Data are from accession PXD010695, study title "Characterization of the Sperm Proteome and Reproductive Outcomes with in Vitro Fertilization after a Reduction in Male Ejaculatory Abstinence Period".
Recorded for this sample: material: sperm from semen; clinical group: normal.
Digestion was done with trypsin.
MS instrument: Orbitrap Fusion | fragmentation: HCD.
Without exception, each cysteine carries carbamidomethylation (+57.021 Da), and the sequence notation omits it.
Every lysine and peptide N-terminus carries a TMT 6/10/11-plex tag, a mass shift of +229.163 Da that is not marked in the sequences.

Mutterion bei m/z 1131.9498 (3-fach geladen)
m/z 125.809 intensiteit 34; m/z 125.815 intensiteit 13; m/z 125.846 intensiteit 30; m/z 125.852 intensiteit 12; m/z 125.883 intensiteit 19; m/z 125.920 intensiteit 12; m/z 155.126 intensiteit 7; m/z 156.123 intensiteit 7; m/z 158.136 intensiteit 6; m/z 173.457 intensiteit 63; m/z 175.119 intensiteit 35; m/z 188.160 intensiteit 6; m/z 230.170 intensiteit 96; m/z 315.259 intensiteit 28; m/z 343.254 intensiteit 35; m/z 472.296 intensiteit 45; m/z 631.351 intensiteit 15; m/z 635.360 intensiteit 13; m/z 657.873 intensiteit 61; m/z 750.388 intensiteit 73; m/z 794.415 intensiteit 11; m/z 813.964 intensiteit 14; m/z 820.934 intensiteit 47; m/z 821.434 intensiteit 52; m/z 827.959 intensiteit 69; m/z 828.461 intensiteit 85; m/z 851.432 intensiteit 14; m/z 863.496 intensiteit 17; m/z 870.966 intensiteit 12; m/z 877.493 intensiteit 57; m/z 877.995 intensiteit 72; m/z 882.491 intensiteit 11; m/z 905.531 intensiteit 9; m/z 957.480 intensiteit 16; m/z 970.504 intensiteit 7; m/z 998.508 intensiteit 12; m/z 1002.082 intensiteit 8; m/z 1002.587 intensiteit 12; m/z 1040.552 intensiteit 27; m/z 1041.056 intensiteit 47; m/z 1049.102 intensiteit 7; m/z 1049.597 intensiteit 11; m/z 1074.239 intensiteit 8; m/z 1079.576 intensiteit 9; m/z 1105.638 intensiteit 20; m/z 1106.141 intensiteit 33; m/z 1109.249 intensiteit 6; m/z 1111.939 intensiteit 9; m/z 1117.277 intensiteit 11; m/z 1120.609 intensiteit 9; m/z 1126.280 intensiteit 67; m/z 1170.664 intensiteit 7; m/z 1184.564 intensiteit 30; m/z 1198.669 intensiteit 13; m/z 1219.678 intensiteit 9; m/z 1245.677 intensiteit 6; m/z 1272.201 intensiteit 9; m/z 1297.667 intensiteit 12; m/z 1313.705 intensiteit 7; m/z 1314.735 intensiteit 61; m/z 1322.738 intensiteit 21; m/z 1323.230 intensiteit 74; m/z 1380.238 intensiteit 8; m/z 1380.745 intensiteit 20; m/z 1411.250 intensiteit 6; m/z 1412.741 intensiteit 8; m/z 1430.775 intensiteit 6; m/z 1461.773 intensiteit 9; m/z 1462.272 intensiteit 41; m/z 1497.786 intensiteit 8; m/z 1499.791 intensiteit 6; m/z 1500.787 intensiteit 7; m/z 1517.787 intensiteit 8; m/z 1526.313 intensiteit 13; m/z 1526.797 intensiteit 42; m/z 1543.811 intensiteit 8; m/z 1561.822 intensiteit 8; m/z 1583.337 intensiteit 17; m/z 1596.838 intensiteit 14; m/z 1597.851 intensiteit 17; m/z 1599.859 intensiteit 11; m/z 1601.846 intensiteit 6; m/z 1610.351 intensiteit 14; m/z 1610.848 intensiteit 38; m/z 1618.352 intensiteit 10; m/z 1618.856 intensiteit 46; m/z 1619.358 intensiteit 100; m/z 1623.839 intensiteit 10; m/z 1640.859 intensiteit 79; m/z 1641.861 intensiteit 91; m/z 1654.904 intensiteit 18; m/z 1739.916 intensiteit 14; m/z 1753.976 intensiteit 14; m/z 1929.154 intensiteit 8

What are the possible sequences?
{"IEYDTFGELKVPNDKYYGAQTVR": "99%"}

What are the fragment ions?
  175.119 y1
  230.170 intact tag
  315.259 a1
  343.254 b1
  472.296 b2
  631.351 y6
  635.360 b3
  657.873 y9^2+
  750.388 b4
  794.415 y7
  820.934 y12^2+
  821.434 y12^2+ isotope
  827.959 b10^2+
  828.461 b10^2+ isotope
  851.432 b5
  877.493 b11^2+
  877.995 b11^2+ isotope
  957.480 y8
  970.504 a6
  998.508 b6
  1040.552 b14^2+
  1041.056 b14^2+ isotope
  1049.102 y14^2+
  1049.597 y14^2+ isotope
  1105.638 y15^2+
  1106.141 y15^2+ isotope
  1126.280 precursor-17^3+
  1184.564 b8
  1198.669 y17^2+
  1272.201 y18^2+
  1314.735 y9
  1322.738 y19^2+
  1380.238 y20^2+
  1380.745 y20^2+ isotope
  1412.741 y10-17
  1461.773 y21^2+
  1517.787 y22-17^2+
  1543.811 y11
  1601.846 b22-17^2+
  1610.351 b22^2+
  1610.848 b22^2+ isotope
  1623.839 y12-17
  1640.859 y12
  1641.861 y12 isotope
  1654.904 b10
  1739.916 y13
  1753.976 b11

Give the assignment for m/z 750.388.
The identity of the m/z 750.388 peak is b4: the first 4 residues (IEYD), charge 1+.

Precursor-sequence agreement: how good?
Theory gives m/z 1131.9481; the error is then +1.5 ppm.

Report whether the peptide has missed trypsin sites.
n = 2; after K10 and K15.